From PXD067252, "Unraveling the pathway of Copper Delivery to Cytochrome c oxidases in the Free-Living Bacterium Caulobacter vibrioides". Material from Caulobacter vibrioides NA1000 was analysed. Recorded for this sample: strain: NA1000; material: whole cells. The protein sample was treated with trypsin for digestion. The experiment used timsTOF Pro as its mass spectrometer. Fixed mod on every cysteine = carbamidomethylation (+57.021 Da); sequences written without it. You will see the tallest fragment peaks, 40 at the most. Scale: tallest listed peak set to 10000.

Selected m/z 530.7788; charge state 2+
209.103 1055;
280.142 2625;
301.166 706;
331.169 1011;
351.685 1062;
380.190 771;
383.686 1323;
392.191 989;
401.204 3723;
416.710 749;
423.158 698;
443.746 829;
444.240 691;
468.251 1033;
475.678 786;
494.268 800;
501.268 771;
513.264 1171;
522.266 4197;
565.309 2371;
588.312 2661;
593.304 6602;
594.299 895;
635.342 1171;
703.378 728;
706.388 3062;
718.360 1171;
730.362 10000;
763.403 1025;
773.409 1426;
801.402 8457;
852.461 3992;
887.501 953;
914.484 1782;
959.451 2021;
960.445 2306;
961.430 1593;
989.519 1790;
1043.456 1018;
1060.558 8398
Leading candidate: AHAAELHAIGA (confident)
Modified residues: none | Elemental formula: C46H73N15O14 | Theoretical neutral mass: 1059.5461 Da | Precursor error: -2.9 ppm | Intensity explained: 67% | Bonds covered: 7 of 10 | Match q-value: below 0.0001 | Organism: Caulobacter vibrioides | Observed mass: 1059.543 Da | Residues whose order the peaks leave open: A4-L6, G10-A11
Labelled peaks: 468.25 y5, 852.46 y9, 989.52 y10, 209.10 b2, 280.14 b3, 593.30 b6, 730.36 b7, 801.40 b8, 401.20 b8 2+, 914.48 b9, 763.40 y8-H2O, 565.31 a6, 773.41 a8, 522.27 precursor-NH3 2+, 1060.56 precursor, 380.19 ELH internal